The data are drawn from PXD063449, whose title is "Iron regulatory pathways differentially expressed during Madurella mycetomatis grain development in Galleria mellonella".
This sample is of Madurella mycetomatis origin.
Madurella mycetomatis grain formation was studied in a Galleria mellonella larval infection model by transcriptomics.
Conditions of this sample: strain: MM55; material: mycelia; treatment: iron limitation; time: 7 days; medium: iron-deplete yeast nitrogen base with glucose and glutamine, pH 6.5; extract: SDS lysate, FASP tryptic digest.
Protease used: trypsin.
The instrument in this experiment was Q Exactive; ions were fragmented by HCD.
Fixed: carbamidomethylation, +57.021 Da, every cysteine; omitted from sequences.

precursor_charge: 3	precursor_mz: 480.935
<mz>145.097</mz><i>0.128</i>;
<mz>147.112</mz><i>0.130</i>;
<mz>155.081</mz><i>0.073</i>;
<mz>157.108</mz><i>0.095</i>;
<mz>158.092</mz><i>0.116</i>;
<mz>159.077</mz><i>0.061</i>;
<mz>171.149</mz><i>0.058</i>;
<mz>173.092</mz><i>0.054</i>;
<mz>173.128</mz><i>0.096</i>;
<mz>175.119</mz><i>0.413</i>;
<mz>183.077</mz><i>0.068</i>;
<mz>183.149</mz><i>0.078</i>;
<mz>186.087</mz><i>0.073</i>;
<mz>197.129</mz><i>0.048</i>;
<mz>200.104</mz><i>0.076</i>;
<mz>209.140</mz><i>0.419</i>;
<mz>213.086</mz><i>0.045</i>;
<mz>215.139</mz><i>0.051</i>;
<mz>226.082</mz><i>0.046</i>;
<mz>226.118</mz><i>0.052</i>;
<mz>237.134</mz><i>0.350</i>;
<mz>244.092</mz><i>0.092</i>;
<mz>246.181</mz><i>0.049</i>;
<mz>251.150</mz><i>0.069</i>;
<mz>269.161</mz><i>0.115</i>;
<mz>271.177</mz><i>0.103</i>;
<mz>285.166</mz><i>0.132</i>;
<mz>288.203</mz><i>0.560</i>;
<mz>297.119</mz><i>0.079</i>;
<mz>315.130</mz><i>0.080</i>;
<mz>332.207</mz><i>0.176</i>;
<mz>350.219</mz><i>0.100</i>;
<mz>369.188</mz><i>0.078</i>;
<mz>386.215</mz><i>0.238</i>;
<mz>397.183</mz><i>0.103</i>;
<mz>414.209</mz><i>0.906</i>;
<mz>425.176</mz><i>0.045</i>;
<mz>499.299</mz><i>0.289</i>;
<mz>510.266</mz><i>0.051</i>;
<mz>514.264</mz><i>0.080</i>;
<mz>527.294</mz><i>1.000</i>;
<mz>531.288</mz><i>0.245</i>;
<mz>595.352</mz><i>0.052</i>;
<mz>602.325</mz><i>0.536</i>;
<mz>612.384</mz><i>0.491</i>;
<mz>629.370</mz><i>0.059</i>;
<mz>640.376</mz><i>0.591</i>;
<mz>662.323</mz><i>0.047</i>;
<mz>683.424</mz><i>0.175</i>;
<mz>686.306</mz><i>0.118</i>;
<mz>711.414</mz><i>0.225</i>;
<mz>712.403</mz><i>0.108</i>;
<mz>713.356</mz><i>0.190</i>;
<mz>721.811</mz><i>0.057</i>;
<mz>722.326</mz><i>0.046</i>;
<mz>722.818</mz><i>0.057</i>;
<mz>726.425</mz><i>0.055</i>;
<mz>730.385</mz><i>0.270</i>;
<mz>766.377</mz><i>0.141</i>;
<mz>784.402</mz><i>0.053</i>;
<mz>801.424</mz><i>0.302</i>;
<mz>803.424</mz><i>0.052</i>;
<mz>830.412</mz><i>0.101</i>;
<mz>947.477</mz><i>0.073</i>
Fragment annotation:
- y1+ +R, 175.12
- y2+ +I, 288.20
- y4+ +NE, 531.29
- y5+ +A, 602.33
- y6+ +Q, 730.39
- y7+ +A, 801.42
- b2+ +RQ, 285.17
- b3+ +E, 414.21
- b4+ +L, 527.29
- b5+ +I, 640.38
- b6+ +A, 711.41
- y1-H2O+, 157.11
- y1-NH3+, 158.09
- y2-NH3+, 271.18
- y4-NH3+, 514.26
- y6-NH3+, 713.36
- y7-NH3+, 784.40
- b3-NH3+, 397.18
- b4-NH3+, 510.27
- a3+, 386.22
- a4+, 499.30
- a5+, 612.38
- a6+, 683.42
- AN internal, 186.09
- AQ internal, 200.10
- NE-H2O internal, 226.08
- NE internal, 244.09
- ANE-H2O internal, 297.12
- ANE internal, 315.13
Candidates, best first: {"RQELIAQANEIR": "confident"}
Mods: none | Monoisotopic mass: 1439.7845 Da | Intensity explained: 70% | Backbone bonds with an ion: 9 of 11 | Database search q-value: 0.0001 | Source protein: Nuclear segregation protein BFR1 (MMYC01_200997, A0A175WF23) | Position in protein: 66-77 | Species: Madurella mycetomatis | Neutral mass: 1439.783 Da